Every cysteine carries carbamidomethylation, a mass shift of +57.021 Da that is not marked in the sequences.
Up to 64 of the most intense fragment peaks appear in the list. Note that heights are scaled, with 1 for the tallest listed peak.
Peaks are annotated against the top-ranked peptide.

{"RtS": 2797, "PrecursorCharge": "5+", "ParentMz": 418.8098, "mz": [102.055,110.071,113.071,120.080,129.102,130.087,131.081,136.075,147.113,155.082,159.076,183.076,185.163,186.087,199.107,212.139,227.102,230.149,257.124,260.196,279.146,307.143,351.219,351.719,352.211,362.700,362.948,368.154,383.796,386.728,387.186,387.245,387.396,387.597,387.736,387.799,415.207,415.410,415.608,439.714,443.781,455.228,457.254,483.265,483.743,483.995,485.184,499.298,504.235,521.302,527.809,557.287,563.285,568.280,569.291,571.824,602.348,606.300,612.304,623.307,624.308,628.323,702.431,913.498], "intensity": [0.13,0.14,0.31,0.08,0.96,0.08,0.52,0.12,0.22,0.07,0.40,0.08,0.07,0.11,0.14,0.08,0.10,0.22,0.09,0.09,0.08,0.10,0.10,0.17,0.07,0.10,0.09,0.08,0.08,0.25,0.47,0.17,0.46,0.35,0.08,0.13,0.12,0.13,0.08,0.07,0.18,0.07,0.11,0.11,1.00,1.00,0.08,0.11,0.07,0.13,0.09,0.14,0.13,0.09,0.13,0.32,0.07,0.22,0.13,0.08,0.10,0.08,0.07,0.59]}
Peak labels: 147.113 is y(1) +K, 307.143 is y(2) +C, 557.287 is y(4) +HL, 279.146 is y(4)++, 628.323 is y(5) +A, 439.714 is y(7)++ +SY, 504.235 is y(8)++ +E, 568.280 is y(9)++ +K, 483.265 is y(12)+++ +AKL, 569.291 is y(14)+++ +EE, 612.304 is y(15)+++ +E, 159.076 is b(2) +GT, 129.102 is y(1)-H2O, 130.087 is y(1)-NH3, 131.081 is a(2), 415.207 is parent-H2O^5, 485.184 is internal PEEE, 102.055 is immonium E, 110.071 is immonium H, 136.075 is immonium Y, 415.410 is parent-H2O^5 13C, 415.608 is parent-H2O^5 13C2
Proposed peptide: GTPEEEAKLKESYAHLCK, 0.99
Chemical formula: C90H144N24O31S
Theoretical neutral mass: 2089.0150 Da
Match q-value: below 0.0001
Order not fixed by the main ion series: G1-T2, A7-L9, S12-Y13, H15-L16

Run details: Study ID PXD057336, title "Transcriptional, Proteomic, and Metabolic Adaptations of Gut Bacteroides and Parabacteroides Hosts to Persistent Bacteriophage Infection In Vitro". The digesting enzyme was trypsin. Fragmentation by HCD; spectra measured on Orbitrap Exploris 480.